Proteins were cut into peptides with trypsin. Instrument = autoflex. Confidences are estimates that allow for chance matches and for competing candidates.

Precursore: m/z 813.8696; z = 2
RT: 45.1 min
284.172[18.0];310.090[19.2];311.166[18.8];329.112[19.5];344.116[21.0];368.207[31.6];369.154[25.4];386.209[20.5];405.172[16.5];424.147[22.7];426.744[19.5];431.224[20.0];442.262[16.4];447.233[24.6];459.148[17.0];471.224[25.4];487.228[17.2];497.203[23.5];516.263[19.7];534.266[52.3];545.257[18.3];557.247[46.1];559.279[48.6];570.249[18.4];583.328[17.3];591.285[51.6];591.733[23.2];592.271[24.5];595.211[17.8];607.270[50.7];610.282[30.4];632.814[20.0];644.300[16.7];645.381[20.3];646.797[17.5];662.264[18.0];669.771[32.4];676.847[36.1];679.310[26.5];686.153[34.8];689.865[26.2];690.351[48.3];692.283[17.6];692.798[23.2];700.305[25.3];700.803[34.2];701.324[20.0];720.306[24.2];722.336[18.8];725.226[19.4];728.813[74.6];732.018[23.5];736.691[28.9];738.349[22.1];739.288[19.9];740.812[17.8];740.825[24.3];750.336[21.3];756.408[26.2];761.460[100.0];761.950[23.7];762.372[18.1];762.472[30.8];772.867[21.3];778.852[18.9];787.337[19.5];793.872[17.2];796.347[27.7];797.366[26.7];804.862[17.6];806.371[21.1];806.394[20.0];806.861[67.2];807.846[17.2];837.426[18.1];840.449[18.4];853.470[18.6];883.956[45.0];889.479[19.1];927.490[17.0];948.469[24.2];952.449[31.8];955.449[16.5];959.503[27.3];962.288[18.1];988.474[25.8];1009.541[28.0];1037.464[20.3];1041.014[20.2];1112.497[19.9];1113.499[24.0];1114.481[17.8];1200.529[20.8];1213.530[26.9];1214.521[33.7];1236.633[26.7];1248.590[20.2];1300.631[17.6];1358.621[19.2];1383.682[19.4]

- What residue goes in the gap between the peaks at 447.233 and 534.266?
  The spacing comes out at 87.033. That corresponds to serine (S), residue mass 87.032.

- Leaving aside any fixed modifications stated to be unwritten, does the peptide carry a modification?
  Yes; carbamidomethylation on C6.

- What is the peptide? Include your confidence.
  AVGWTC[+57.0215]DFVGSYHK (prob. 0.99)

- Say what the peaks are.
  284.17: y2; 447.23: y3; 516.26: y4-H2O; 534.27: y4; 591.29: y5; 607.27: y10 2+; 690.35: y6; 700.31: y11 2+; 700.80: y11 2+ M+1; 720.31: y12-NH3 2+; 728.81: y12 2+; 740.83: b13 2+; 804.86: p-H2O 2+; 837.43: y7; 952.45: y8; 1112.50: y9; 1113.50: y9 M+1; 1213.53: y10